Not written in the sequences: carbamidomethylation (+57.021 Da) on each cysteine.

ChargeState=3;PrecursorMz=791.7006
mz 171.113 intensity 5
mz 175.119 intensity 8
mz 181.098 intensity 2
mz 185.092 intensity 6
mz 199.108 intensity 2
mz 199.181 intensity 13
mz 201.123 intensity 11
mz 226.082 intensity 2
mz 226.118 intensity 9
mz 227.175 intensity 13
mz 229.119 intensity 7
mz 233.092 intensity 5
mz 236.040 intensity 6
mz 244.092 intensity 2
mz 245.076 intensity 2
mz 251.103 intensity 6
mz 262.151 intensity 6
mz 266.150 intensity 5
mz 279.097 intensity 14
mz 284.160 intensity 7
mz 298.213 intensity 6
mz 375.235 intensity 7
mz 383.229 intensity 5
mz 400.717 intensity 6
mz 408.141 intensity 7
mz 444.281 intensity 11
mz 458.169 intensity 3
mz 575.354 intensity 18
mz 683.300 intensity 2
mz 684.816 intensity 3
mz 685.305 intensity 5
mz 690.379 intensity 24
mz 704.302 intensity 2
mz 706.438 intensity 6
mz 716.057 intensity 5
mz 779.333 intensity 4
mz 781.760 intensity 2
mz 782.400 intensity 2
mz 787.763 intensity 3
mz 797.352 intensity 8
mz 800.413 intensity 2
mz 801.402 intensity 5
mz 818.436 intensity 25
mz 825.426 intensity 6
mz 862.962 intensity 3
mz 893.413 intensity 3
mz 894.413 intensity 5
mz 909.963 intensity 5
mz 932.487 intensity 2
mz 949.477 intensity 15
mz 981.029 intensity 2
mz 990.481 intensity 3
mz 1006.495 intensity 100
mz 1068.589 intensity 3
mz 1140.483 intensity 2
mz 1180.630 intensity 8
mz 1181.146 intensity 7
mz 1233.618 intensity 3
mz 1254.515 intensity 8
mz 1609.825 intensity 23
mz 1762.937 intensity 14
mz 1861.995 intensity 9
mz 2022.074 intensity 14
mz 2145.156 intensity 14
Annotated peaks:
171.113 int IG
175.119 y1
199.181 int LL-28
201.123 int SL
227.175 int LL
244.092 int QD
245.076 int DE
251.103 a2
262.151 y2
279.097 b2
375.235 y3
400.717 y7-18^2
408.141 b3
458.169 int NPMD
575.354 y5
683.300 b5
690.379 y6
704.302 b12-17^2
779.333 b6-18
797.352 b6
800.413 y7-18
801.402 y7-17
818.436 y7
894.413 b7
909.963 y16^2
949.477 y8
1006.495 y9
1140.483 b9
1233.618 y11
1254.515 b10
Sequences that fit:
1) YDEFKNPMDNIGMQDSLLSR, 0.99
Formula: C101H157N27O35S2
Theoretical neutral mass: 2372.0777 Da
Precursor mass error: +1.0 ppm
Cleavages seen: 16 of 19
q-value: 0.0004
Order taken from the database: Y1-D2, M8-D9, S16-L17

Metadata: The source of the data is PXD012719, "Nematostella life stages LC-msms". Source species: Nematostella vectensis. Peptides were generated by digestion with trypsin. The instrument used was Q Exactive. The peak lists were processed by MaxQuant, which moves fragments of known charge to their 1+ m/z.